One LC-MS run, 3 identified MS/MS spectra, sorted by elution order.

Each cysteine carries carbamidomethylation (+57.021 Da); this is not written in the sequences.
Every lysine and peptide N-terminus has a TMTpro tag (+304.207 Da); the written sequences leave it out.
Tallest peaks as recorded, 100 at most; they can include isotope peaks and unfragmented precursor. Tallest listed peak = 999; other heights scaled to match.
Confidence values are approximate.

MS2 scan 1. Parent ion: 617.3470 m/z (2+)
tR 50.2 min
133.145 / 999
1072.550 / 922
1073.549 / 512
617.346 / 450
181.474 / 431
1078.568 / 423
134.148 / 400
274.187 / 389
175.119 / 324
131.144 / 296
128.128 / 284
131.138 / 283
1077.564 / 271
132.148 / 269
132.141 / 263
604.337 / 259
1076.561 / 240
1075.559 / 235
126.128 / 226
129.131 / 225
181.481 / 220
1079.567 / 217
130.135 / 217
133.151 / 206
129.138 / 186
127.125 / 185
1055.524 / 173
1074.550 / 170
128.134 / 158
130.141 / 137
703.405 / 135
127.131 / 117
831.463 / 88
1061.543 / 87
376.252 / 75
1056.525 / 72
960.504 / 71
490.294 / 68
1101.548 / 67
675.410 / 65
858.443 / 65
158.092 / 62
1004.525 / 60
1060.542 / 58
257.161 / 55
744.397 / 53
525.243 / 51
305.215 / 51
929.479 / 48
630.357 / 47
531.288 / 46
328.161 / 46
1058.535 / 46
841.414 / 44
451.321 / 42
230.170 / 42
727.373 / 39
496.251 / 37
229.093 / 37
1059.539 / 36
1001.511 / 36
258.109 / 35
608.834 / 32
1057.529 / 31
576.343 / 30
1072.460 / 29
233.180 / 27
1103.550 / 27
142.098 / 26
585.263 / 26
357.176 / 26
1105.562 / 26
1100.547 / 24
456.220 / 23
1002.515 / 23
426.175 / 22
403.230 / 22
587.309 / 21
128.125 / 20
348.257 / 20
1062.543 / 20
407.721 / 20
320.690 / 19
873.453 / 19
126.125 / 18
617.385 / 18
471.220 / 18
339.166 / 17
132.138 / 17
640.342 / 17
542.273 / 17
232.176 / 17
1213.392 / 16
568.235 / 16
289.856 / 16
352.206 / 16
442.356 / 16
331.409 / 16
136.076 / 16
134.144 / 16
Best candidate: ANNVQEVR [99%]
Peak annotations:
- tag reporter, 126.13
- tag reporter, 126.13
- tag reporter, 127.13
- tag reporter, 127.13
- tag reporter, 128.13
- tag reporter, 128.13
- tag reporter, 128.13
- tag reporter, 129.13
- tag reporter, 129.14
- tag reporter, 130.14
- tag reporter, 130.14
- tag reporter, 131.14
- tag reporter, 131.14
- tag reporter, 132.14
- tag reporter, 132.14
- tag reporter, 132.15
- tag reporter, 133.15
- tag reporter, 133.15
- tag reporter, 134.14
- tag reporter, 134.15
- y1-NH3+, 158.09
- y1+, 175.12
- y2-NH3+, 257.16
- y2+, 274.19
- intact tag, 305.22
- internal-NNV, 328.16
- internal-VQE-H2O, 339.17
- a1+, 348.26
- internal-VQE, 357.18
- b1+, 376.25
- y3+, 403.23
- internal-NNVQ, 456.22
- internal-NVQE, 471.22
- b2+, 490.29
- y4+, 531.29
- a3+, 576.34
- b3-NH3+, 587.31
- b3+, 604.34
- p-NH3++, 608.83
- p++, 617.35
- y5+, 630.36
- a4+, 675.41
- b4+, 703.41
- y6-NH3+, 727.37
- y6+, 744.40
- b5+, 831.46
- y7-NH3+, 841.41
- y7+, 858.44
- b6+, 960.50

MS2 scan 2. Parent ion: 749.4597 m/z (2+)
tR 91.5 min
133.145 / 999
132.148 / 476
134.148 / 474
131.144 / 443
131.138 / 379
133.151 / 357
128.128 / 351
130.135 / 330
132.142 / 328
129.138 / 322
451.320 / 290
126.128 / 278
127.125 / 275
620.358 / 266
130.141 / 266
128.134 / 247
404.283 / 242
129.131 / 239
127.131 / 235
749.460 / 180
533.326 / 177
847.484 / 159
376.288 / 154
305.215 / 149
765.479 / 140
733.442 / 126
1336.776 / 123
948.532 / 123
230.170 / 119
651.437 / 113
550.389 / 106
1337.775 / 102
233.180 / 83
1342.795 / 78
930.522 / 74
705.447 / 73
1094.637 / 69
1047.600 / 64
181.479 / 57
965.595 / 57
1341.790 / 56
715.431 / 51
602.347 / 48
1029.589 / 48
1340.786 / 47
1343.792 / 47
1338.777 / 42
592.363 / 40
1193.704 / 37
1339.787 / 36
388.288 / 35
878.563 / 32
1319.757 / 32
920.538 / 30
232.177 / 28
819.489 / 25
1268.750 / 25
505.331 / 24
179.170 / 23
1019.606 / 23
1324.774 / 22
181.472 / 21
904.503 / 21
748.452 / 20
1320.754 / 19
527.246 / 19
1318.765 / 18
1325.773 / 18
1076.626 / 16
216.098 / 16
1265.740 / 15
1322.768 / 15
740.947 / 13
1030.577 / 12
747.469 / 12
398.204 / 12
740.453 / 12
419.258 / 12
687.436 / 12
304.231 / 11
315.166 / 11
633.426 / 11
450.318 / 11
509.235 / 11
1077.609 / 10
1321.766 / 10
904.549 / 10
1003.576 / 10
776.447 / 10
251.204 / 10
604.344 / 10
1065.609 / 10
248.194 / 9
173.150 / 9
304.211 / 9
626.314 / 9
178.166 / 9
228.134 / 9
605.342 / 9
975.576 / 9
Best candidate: VESINTVK [99%]
Peak annotations:
- tag reporter, 126.13
- tag reporter, 127.13
- tag reporter, 127.13
- tag reporter, 128.13
- tag reporter, 128.13
- tag reporter, 129.13
- tag reporter, 129.14
- tag reporter, 130.14
- tag reporter, 130.14
- tag reporter, 131.14
- tag reporter, 131.14
- tag reporter, 132.14
- tag reporter, 132.15
- tag reporter, 133.15
- tag reporter, 133.15
- tag reporter, 134.15
- internal-NT, 216.10
- internal-IN, 228.13
- intact tag, 305.22
- internal-SIN, 315.17
- a1+, 376.29
- b1+, 404.28
- y1+, 451.32
- a2+, 505.33
- b2+, 533.33
- y2+, 550.39
- a3+, 592.36
- b3-H2O+, 602.35
- b3+, 620.36
- y3-H2O+, 633.43
- y3+, 651.44
- a4+, 705.45
- b4-H2O+, 715.43
- b4+, 733.44
- p-H2O++, 740.45
- p-NH3++, 740.95
- y4-H2O+, 747.47
- p++, 749.46
- y4+, 765.48
- a5+, 819.49
- b5+, 847.48
- y5+, 878.56
- a6+, 920.54
- b6-H2O+, 930.52
- b6+, 948.53
- y6+, 965.60
- a7+, 1019.61
- b7-H2O+, 1029.59
- b7-NH3+, 1030.58
- b7+, 1047.60
- y7-H2O+, 1076.63
- y7-NH3+, 1077.61
- y7+, 1094.64

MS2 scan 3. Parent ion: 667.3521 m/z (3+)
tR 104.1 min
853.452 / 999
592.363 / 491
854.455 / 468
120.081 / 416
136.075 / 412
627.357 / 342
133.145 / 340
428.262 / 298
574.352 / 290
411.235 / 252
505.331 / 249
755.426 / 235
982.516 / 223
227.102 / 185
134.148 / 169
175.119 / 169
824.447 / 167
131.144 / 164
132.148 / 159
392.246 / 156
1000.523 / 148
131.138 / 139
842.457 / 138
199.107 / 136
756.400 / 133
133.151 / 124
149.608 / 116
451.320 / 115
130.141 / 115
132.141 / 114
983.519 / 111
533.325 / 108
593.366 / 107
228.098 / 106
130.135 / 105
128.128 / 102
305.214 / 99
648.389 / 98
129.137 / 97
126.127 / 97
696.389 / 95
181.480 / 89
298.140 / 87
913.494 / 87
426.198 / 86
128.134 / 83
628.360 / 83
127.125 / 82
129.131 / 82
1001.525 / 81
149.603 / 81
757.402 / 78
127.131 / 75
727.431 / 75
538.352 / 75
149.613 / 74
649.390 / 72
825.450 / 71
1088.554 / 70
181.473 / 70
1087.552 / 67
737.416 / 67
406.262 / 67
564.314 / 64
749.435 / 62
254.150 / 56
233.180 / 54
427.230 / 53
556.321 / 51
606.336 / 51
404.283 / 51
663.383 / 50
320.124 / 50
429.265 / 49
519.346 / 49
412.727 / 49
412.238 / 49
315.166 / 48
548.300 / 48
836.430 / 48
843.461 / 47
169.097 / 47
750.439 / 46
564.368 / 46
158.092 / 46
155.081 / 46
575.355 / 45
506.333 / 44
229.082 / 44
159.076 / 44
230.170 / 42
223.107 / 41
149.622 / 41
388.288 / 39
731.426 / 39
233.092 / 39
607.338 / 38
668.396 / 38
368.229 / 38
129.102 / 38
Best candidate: SLSYSASFPEAQPGVR [99%]
Peak annotations:
- imm. F, 120.08
- tag reporter, 126.13
- tag reporter, 127.13
- tag reporter, 127.13
- tag reporter, 128.13
- tag reporter, 128.13
- tag reporter, 129.13
- tag reporter, 129.14
- tag reporter, 130.14
- tag reporter, 130.14
- tag reporter, 131.14
- tag reporter, 131.14
- tag reporter, 132.14
- tag reporter, 132.15
- tag reporter, 133.15
- tag reporter, 133.15
- tag reporter, 134.15
- imm. Y, 136.08
- internal-PG, 155.08
- y1-NH3+, 158.09
- internal-SA, 159.08
- y1+, 175.12
- internal-PE-CO, 199.11
- internal-PE, 227.10
- internal-PGV, 254.15
- internal-PEA, 298.14
- intact tag, 305.21
- b1+, 392.25
- y4-NH3+, 411.24
- y4-NH3+ isotope, 412.24
- internal-PEAQ, 426.20
- y8++, 427.23
- y4+, 428.26
- y4+ isotope, 429.27
- b2+, 505.33
- b2+ isotope, 506.33
- y5+, 556.32
- a3+, 564.37
- b3-H2O+, 574.35
- b3-H2O+ isotope, 575.36
- b3+, 592.36
- b3+ isotope, 593.37
- y6+, 627.36
- y6+ isotope, 628.36
- a4+, 727.43
- b4-H2O+, 737.42
- b4+, 755.43
- y7+, 756.40
- y7+ isotope, 757.40
- b5-H2O+, 824.45
- b5-H2O+ isotope, 825.45
- y8-NH3+, 836.43
- b5+, 842.46
- b5+ isotope, 843.46
- y8+, 853.45
- y8+ isotope, 854.46
- b6+, 913.49
- b7-H2O+, 982.52
- b7-H2O+ isotope, 983.52
- b7+, 1000.52
- b7+ isotope, 1001.53
- y10+, 1087.55
- y10+ isotope, 1088.55

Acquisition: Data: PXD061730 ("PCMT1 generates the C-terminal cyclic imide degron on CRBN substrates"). Organisms in this study: Homo sapiens and Mus musculus. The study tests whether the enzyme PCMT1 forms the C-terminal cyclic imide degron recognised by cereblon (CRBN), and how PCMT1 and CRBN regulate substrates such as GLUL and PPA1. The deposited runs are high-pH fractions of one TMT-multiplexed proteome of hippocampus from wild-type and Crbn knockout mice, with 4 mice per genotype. Experimental condition: run type: fraction series; material: hippocampus; tmt channels: wild type and Crbn knockout mice (4 each); fraction: 10. Proteolysis: trypsin. The instrument in this experiment was Orbitrap Eclipse; ions were fragmented by HCD.